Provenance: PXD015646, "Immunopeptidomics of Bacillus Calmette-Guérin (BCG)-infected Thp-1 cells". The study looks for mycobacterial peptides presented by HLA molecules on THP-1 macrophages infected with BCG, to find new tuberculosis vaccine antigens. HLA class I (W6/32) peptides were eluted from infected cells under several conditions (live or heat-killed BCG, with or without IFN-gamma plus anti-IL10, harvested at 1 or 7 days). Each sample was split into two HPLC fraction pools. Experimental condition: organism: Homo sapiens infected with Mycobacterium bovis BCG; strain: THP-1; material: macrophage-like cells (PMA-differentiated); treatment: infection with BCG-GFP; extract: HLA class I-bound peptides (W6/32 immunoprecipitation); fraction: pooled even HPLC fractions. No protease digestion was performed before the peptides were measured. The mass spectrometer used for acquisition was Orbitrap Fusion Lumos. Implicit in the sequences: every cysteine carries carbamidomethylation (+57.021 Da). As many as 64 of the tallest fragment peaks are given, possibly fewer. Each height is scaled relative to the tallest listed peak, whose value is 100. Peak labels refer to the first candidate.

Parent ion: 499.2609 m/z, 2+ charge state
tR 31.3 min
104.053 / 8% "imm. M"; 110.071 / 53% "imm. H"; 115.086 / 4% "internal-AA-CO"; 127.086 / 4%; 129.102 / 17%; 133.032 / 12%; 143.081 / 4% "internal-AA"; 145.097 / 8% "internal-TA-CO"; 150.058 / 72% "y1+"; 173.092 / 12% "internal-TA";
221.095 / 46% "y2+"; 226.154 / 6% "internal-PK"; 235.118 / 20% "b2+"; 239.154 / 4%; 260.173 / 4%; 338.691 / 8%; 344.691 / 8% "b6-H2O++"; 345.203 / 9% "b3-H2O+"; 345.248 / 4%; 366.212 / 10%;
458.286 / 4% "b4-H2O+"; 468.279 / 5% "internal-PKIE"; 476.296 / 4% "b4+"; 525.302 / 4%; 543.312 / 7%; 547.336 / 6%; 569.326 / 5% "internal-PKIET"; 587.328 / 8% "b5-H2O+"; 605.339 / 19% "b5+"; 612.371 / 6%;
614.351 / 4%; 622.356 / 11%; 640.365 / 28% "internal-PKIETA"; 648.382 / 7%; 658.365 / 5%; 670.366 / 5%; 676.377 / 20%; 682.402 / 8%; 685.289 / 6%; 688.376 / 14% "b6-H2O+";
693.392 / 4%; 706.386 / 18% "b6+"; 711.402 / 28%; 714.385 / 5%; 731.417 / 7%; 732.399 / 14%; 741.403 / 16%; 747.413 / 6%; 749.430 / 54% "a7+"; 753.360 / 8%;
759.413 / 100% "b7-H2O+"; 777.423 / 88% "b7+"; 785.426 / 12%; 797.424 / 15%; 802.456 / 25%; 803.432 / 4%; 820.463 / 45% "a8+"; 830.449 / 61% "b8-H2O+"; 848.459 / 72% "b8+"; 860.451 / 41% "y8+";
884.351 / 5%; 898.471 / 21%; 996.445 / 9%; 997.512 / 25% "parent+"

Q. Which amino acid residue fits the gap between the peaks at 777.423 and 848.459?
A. The two peaks differ by 71.036; this matches alanine (A), residue mass 71.037.

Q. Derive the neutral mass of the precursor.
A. (m/z − 1.00728) × 2 = 996.507 Da.

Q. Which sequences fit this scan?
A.
- HPKIETAAM - 99%